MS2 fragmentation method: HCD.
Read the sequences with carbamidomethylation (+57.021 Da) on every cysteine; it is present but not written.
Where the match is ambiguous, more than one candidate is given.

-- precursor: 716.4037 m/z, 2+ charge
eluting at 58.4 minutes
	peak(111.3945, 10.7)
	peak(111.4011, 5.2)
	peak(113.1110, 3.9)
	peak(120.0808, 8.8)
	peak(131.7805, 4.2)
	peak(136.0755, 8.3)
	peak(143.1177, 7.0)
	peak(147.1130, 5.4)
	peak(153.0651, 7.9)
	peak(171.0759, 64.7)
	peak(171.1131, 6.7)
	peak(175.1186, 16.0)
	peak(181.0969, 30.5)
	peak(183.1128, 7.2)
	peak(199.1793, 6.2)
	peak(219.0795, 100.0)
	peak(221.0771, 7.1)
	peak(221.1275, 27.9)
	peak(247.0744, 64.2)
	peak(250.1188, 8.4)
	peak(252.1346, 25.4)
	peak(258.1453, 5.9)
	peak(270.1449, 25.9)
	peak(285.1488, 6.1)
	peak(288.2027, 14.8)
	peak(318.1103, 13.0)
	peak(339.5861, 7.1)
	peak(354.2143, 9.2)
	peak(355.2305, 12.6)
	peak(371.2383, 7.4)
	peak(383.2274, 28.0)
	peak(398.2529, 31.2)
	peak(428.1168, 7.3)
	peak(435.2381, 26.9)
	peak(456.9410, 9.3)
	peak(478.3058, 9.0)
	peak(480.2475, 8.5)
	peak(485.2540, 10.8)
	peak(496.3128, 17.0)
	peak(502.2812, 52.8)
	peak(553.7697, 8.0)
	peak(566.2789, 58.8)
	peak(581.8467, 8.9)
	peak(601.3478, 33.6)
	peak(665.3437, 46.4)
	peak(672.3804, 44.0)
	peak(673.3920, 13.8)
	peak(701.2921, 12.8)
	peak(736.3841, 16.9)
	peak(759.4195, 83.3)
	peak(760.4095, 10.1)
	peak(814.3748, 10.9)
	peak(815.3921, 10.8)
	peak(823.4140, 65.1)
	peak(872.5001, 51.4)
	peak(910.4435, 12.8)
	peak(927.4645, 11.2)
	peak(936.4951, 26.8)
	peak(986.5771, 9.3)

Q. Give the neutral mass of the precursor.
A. Taking the proton mass 1.00728 off the m/z and then multiplying by 2 gives 1430.793 Da.

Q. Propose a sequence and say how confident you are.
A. PTALLLSAVMM(+15.99)LR
How sure: 95%

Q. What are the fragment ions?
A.
171.1131 → a2
175.1186 → y1
181.0969 → b2-H2O
252.1346 → b3-H2O
258.1453 → int(SAV)
270.1449 → b3
288.2027 → y2
371.2383 → y3-CH4SO
383.2274 → b4
435.2381 → y3
478.3058 → b5-H2O
496.3128 → b5
502.2812 → y4-CH4SO
566.2789 → y4
601.3478 → y5-CH4SO
665.3437 → y5
736.3841 → y6
759.4195 → y7-CH4SO
823.4140 → y7
872.5001 → y8-CH4SO
936.4951 → y8

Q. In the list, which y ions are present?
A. y1, y2, y3, y4, y5, y6, y7 and y8.

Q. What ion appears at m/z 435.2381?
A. m/z 435.2381 corresponds to y3, i.e. the last 3 residues (MLR), charge 1+.